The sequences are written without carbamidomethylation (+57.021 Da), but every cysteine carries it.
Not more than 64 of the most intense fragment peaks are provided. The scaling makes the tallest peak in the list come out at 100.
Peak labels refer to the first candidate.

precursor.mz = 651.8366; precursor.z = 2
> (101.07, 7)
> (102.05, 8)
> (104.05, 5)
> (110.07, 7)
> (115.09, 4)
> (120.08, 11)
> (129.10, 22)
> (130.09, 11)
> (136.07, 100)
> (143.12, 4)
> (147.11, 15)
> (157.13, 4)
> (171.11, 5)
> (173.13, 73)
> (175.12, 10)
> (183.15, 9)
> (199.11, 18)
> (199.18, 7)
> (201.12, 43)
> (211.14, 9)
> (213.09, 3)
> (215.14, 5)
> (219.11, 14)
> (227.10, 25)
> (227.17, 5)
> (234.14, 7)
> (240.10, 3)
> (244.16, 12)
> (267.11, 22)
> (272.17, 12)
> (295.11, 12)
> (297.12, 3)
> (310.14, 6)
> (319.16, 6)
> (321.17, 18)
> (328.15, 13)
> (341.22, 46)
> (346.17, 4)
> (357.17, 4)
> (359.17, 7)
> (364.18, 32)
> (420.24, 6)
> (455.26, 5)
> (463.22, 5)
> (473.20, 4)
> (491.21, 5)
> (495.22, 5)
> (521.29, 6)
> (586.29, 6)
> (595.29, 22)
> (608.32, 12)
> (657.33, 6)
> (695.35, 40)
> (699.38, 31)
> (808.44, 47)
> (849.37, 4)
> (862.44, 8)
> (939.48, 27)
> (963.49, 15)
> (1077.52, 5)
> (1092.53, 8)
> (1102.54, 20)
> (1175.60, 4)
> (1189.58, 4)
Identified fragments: 147.11 y1, 234.14 y2, 321.17 y3, 420.24 y4, 521.29 y5, 608.32 y6, 808.44 y8, 939.48 y9, 1102.54 y10, 201.12 b2, 364.18 b3, 495.22 b4, 129.10 y1-H2O, 130.09 y1-NH3, 346.17 b3-H2O, 173.13 a2, 267.11 internal YM-CO, 295.11 internal YM, 104.05 Imm-M, 136.07 Imm-Y
Candidate sequences:
1) SLYMLSSTVSSK (confidence 0.99)
Monoisotopic mass: 1301.6537 Da | Share of listed intensity explained: 52% | Backbone bonds with an ion: 9 of 11 | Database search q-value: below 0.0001 | Protein: Phosphoglucomutase 2 (PGM2, A0A671TY70) | Protein positions: 386-397 | Species: Sparus aurata

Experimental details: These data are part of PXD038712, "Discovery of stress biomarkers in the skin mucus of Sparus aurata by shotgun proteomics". The biological source of the sample is Sparus aurata. Sample conditions: material: skin mucus; treatment: hypoxia. For digestion, trypsin was used. Data acquired on Q Exactive.